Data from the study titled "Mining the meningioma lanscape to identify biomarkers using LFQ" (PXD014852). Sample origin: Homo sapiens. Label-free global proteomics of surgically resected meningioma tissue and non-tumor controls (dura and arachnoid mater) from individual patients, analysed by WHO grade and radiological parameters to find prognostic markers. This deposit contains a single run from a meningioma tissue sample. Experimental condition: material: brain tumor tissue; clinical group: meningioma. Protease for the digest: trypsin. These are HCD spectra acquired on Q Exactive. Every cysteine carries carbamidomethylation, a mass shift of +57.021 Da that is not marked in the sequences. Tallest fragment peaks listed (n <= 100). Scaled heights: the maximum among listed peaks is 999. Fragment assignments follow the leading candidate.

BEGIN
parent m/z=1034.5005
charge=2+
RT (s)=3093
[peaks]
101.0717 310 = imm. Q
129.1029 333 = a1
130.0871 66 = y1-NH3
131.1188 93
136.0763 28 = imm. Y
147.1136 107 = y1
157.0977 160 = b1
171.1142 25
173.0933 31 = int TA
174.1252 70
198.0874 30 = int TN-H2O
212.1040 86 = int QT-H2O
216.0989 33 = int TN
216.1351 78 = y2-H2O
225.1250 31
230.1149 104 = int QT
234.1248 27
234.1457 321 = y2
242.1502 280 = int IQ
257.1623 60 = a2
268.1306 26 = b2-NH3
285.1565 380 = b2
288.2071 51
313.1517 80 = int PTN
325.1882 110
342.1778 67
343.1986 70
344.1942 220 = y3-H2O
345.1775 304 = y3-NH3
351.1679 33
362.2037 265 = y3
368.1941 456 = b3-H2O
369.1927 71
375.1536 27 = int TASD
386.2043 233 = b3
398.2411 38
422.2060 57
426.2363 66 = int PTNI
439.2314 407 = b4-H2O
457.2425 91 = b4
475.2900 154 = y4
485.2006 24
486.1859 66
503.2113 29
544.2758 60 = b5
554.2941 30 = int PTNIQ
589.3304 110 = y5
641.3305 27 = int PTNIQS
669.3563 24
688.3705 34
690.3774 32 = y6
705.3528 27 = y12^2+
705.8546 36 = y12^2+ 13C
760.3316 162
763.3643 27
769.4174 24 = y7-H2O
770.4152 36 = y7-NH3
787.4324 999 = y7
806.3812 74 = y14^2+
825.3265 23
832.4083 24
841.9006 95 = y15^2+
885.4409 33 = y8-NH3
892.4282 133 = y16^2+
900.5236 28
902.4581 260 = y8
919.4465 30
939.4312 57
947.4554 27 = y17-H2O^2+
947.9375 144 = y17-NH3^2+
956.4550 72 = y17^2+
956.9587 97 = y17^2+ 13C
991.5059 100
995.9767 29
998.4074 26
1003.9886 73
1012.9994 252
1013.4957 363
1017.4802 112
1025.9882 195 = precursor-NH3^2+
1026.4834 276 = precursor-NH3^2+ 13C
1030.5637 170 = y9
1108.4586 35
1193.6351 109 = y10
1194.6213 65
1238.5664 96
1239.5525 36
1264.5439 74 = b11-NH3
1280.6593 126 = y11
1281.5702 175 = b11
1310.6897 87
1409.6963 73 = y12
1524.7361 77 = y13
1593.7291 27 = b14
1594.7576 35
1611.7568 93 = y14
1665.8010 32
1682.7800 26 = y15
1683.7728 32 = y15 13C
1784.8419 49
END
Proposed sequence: [Carbamyl]-LQTASDESYKDPTNIQSK (0.90)
Mods: carbamylation on the N-terminus
Chemical formula: C86H138N24O35
Error: +5.2 ppm
Intensity explained: 76%
Backbone bonds with an ion: 17 of 17
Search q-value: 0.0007
Organism: Homo sapiens
Residues whose order the peaks leave open: none